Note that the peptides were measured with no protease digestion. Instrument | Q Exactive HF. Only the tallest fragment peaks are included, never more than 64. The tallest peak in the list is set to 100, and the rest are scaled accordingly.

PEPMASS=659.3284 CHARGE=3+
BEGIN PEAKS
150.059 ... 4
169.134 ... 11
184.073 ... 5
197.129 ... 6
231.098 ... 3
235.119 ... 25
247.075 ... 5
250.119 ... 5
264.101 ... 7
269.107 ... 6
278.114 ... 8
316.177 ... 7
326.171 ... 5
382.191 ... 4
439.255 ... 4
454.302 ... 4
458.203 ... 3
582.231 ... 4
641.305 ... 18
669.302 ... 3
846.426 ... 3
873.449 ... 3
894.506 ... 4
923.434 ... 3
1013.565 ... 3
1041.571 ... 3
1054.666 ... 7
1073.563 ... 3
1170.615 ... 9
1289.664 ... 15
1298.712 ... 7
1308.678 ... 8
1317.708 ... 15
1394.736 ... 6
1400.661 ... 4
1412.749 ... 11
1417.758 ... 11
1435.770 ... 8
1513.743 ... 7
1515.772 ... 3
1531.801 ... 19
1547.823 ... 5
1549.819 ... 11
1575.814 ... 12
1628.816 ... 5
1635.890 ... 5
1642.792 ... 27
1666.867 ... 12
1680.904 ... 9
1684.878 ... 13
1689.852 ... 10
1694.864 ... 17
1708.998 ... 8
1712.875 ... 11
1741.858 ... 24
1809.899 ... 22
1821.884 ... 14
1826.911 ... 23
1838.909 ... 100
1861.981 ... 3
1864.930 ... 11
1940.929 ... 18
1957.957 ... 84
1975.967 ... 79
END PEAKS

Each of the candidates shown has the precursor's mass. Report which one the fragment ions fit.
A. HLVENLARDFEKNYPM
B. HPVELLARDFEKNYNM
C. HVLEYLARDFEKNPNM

B, i.e. HPVELLARDFEKNYNM. Matched ions (b and y): 3 for A, 13 for B and 5 for C.

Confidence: almost certain
Ions assigned: y_1 at 150.059, internal PV-CO at 169.134, internal PV at 197.129, b_2 at 235.119, y_2-NH3 at 247.075, internal NY-CO at 250.119, y_2 at 264.101, internal NY at 278.114, b_3-H2O at 316.177, internal PVE at 326.171, internal PVEL at 439.255, y_5 at 669.302, b_11-H2O at 1289.664, y_11 at 1400.661, b_12-H2O at 1417.758, b_12 at 1435.770, y_12 at 1513.743, b_13-H2O at 1531.801, b_13 at 1549.819, y_13 at 1642.792, a_14 at 1684.878, b_14-H2O at 1694.864, b_14 at 1712.875, y_14 at 1741.858, b_15-NH3 at 1809.899, y_15-NH3 at 1821.884, b_15 at 1826.911, y_15 at 1838.909, precursor at 1975.967